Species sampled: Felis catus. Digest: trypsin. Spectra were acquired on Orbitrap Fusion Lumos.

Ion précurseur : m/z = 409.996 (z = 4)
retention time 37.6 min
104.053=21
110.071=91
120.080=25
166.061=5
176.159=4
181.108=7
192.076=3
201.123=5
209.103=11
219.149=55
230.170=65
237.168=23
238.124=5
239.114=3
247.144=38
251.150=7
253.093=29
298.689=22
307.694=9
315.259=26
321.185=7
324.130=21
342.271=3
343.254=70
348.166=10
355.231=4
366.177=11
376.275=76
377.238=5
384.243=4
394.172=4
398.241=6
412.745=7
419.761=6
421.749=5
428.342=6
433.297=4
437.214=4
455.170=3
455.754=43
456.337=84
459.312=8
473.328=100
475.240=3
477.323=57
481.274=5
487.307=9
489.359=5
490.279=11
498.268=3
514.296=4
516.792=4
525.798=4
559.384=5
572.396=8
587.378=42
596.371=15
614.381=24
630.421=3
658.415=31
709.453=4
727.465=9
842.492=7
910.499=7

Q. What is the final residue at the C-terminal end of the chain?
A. Residue: lysine (K).

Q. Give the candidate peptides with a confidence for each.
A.
  (+229.16)-ILMAHDIHTK(+229.16), 99%

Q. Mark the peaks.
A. y1 376.275, y2 477.323, y3 614.381, y3(2+) 307.694, y4 727.465, y5 842.492, y5(2+) 421.749, y6(2+) 490.279, y7(2+) 525.798, b1 343.254, b2 456.337, b3 587.378, b4 658.415, b5(2+) 398.241, b6 910.499, b6(2+) 455.754, y2-H2O 459.312, y3-H2O 596.371, y3-H2O(2+) 298.689, y4-H2O 709.453, y4-H2O(2+) 355.231, y5-H2O(2+) 412.745, y6-H2O(2+) 481.274, y7-H2O(2+) 516.792, a1 315.259, a2 428.342, a3 559.384, a4 630.421, internal AH-CO 181.108, internal AH 209.103, internal HT 239.114, internal IH 251.150, internal HD 253.093, internal AHD 324.130, internal HDI 366.177, internal AHDI 437.214, internal MAHD 455.170, imm M 104.053, imm H 110.071, tag ion 230.170

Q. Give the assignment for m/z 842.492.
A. Ion y5 is the peak at m/z 842.492: the last 5 residues (DIHTK), charge 1+.

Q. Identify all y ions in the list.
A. y1, y2, y3, y4, y5, y6 and y7.